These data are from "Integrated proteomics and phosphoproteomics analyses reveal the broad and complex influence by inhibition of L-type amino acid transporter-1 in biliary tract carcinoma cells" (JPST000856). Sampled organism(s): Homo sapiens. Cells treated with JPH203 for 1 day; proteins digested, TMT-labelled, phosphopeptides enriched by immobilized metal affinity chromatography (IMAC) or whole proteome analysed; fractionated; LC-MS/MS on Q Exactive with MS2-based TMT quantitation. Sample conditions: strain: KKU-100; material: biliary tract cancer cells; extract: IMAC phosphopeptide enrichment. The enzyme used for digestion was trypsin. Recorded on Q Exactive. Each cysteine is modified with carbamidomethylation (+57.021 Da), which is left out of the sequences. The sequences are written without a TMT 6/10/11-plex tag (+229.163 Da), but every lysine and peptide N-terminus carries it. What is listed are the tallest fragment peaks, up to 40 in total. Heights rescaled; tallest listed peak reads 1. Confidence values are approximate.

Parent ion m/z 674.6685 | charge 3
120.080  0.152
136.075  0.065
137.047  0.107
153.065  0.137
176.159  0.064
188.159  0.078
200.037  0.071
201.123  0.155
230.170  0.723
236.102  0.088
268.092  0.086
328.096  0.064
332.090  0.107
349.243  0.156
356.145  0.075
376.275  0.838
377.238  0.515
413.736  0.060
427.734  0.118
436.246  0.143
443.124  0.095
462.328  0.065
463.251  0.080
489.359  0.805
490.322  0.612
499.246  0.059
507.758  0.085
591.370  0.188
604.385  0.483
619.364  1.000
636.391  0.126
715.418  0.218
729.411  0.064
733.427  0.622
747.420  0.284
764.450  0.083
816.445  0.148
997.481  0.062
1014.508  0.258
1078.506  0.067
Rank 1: FLEQS[+79.9663]M[+15.9949]DIEDLK 0.99
Modified residues: phosphorylation on S5 and oxidation on M6
Precursor mass error: +0.1 ppm
Intensity explained: 75%
Bond coverage: 8 of 11
Ions assigned:
mz,ion
376.28,y1
489.36,y2
604.39,y3
733.43,y4
377.24,b1
490.32,b2
619.36,b3
747.42,b4
715.42,y4-18
729.41,b4-18
816.45,b5-98
1078.51,b7-98
349.24,a1
462.33,a2
591.37,a3
120.08,immonium F
230.17,tag ion